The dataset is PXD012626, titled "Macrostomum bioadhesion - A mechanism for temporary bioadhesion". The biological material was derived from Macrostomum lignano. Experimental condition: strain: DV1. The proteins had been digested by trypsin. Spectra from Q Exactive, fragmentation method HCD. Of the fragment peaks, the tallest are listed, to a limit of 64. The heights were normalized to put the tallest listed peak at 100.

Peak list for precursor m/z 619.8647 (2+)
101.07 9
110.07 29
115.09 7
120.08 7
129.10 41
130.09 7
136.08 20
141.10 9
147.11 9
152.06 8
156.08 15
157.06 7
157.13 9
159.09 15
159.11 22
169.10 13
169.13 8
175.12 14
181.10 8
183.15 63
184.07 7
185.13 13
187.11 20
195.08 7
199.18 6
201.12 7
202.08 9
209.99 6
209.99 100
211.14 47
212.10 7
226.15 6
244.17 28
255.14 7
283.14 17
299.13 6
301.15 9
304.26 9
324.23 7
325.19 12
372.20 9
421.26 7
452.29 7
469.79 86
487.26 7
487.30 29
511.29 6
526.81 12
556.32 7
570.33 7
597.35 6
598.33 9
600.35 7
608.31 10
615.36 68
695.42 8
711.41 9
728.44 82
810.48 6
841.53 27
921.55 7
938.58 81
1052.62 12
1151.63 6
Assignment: VSNPLIQSRPK (0.99)
Calculated monoisotopic mass: 1237.7143 Da; Precursor mass error: +0.5 ppm; Intensity explained: 69%; Cleavages seen: 9 of 10; Observed mass: 1237.715 Da
Assignments:
101.07,immonium Q
129.10,y1-18
130.09,y1-17
147.11,y1
159.11,a2
169.10,b2-18
183.15,int. PL-28
184.07,int. SN-18
187.11,b2
202.08,int. SN
211.14,int. PL
212.10,int. NP
226.15,y2-18
244.17,y2
283.14,b3-18
299.13,int. SNP
301.15,b3
324.23,int. PLI
325.19,int. NPL
372.20,int. QSR
421.26,y7^2
452.29,int. PLIQ
469.79,y8^2
487.30,y4
511.29,b5
526.81,y9^2
570.33,y10^2
597.35,y5-18
598.33,y5-17
615.36,y5
695.42,int. PLIQSR
711.41,y6-17
728.44,y6
841.53,y7
921.55,y8-17
938.58,y8
1052.62,y9